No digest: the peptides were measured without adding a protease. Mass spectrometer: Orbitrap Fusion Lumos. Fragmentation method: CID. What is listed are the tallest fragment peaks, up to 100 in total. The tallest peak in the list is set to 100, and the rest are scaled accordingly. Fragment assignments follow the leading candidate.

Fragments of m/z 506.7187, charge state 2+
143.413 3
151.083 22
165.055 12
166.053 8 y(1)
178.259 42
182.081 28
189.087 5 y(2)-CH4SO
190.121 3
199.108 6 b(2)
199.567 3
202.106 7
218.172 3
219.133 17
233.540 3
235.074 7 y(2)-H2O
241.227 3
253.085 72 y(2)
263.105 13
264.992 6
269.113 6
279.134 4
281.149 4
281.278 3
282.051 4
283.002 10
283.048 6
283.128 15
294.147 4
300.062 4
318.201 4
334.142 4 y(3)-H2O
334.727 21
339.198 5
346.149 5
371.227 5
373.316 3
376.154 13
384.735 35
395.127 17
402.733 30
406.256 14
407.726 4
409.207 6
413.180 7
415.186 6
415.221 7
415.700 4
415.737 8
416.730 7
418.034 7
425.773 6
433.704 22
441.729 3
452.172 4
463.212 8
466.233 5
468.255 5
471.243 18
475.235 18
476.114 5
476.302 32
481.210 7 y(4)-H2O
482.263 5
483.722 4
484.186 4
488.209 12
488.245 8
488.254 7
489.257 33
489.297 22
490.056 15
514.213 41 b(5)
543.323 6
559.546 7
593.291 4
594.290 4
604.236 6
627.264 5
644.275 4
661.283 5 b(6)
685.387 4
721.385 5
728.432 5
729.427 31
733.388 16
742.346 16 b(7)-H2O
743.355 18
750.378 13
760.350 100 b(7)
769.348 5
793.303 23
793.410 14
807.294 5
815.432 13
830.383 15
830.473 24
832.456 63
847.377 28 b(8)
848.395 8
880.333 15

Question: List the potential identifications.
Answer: TPEGEFVSM[Oxidation] [almost certain, 99%]

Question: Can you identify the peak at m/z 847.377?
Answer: Ion: b(8). m/z: 847.377. Corresponds to the first 8 residues (TPEGEFVS), charge 1+.